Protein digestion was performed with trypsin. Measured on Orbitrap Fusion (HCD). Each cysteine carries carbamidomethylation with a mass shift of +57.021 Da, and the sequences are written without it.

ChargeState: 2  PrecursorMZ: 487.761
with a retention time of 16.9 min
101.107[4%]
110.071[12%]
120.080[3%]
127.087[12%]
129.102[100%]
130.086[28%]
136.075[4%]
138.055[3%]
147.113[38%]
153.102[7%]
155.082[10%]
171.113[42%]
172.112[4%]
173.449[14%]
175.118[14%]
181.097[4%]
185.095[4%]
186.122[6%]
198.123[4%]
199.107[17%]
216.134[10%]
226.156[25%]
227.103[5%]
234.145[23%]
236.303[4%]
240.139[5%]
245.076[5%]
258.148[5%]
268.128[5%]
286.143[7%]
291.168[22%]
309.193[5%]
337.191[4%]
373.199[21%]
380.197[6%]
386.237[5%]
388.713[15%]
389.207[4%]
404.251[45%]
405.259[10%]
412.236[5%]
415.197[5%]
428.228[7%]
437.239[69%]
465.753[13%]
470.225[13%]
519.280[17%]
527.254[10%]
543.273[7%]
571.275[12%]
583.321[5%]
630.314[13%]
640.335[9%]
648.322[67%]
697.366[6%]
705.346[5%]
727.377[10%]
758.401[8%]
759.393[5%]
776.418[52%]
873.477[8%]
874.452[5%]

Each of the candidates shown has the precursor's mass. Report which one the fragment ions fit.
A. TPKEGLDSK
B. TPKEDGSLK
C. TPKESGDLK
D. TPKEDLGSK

(D)

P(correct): 99%
Annotated peaks: 101.107 Imm-K, 129.102 y1-H2O, 130.086 y1-NH3, 147.113 y1, 171.113 a2, 181.097 b2-H2O, 199.107 b2, 216.134 y2-H2O, 226.156 PK internal, 234.145 y2, 245.076 ED internal, 258.148 KE internal, 286.143 b5 2+, 291.168 y3, 309.193 b3-H2O, 380.197 y7-NH3 2+, 386.237 y4-H2O, 388.713 y7 2+, 404.251 y4, 428.228 y8-H2O 2+, 437.239 y8 2+, 470.225 PKED internal, 519.280 y5, 571.275 b5, 630.314 y6-H2O, 640.335 PKEDLG internal, 648.322 y6, 758.401 y7-H2O, 759.393 y7-NH3, 776.418 y7, 873.477 y8